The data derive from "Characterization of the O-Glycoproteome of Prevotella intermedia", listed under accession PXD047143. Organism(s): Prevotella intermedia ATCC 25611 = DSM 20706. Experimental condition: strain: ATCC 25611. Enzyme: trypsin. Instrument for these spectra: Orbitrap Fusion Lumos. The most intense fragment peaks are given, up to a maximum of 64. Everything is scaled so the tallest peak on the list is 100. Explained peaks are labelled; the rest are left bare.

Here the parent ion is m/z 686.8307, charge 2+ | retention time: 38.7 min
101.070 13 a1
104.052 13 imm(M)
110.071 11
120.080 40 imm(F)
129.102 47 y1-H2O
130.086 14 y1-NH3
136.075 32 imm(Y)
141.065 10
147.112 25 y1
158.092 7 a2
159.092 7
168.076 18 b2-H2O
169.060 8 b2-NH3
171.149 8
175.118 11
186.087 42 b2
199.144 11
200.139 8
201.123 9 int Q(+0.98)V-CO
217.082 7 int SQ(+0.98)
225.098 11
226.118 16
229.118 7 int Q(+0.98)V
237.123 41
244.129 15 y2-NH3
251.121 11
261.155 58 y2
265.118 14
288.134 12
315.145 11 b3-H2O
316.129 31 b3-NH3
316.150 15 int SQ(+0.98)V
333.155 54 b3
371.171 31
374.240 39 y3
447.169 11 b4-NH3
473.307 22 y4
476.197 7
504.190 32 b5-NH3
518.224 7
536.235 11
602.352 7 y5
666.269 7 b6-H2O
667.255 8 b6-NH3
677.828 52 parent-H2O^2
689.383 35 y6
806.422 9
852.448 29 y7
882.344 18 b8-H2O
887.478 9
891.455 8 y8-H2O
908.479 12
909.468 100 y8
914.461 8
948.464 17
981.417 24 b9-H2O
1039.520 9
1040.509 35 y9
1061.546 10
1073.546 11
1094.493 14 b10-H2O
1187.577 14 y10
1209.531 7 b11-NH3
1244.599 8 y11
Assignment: QGFMGYSQ(+0.98)VINK, 99%
Modified residues: deamidation on Q8
Theoretical neutral mass: 1371.6493 Da
Mass error: -1.8 ppm
Share of listed intensity explained: 75%
Cleavages seen: 11 of 11
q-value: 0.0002
Order not shown by the fragments: none